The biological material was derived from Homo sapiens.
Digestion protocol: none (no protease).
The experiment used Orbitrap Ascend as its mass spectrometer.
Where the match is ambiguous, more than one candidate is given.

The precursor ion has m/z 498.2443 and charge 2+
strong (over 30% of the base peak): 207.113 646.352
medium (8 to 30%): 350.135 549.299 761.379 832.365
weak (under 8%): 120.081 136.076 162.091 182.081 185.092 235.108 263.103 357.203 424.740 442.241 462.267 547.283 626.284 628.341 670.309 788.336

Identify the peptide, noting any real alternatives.
SFDPSTRSV [almost certain]

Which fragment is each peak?
120.08 immonium F, 185.09 internal PS, 207.11 a2, 235.11 b2, 263.10 internal FD, 350.14 b3, 442.24 internal PSTR, 462.27 y4, 549.30 y5, 628.34 y6-H2O, 646.35 y6, 761.38 y7

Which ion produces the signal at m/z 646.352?
The peak at m/z 646.352 belongs to y6, i.e. the last 6 residues (PSTRSV), charge 1+.

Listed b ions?
b2 and b3.

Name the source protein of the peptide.
Cadherin-related family member 1 (CDHR1, Q96JP9), residues 72 to 80.